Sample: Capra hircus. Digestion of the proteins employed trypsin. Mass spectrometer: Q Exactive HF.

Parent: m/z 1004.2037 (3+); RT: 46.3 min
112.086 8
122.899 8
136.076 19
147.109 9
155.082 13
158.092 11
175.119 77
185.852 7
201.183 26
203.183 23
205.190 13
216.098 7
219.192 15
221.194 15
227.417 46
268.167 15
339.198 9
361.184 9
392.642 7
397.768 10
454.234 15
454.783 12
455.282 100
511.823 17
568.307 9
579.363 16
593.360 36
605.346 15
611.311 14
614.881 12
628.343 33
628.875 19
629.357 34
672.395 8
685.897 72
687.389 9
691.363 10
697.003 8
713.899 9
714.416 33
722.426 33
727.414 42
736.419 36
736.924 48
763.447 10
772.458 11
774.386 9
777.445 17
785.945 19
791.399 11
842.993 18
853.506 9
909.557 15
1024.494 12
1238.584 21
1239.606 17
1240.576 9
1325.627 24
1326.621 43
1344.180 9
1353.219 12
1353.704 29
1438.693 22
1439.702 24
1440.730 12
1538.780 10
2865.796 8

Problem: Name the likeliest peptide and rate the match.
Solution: [+304.2054]-K[+304.2054]D[+57.0215]LYANTVLSGGSTM[+15.9949]YPGIADR (strong)

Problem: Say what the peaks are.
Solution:
m/z 112.086: imm. R-NH3
m/z 136.076: imm. Y
m/z 155.082: int. PG
m/z 158.092: y1-NH3
m/z 175.119: y1
m/z 216.098: int. NT
m/z 268.167: int. PGI
m/z 361.184: y3
m/z 455.282: b2²⁺
m/z 511.823: b3²⁺
m/z 593.360: b4²⁺
m/z 611.311: y6-NH3
m/z 628.343: y6
m/z 628.875: b5²⁺
m/z 685.897: b6²⁺
m/z 727.414: b7-H2O²⁺
m/z 736.419: b7²⁺
m/z 736.924: b7²⁺+i
m/z 774.386: y7-NH3
m/z 777.445: b8-NH3²⁺
m/z 785.945: b8²⁺
m/z 791.399: y7
m/z 909.557: b2
m/z 1240.576: y12

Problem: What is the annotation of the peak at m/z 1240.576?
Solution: m/z 1240.576 corresponds to y12, i.e. the last 12 residues (GGSTMYPGIADR), charge 1+.

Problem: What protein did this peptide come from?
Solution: Actin beta like 2 (ACTBL2, A0A452DT40), residues 292 to 313 (other genes whose proteins hold it: 1).

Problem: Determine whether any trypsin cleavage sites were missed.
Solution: 1 missed, following K1.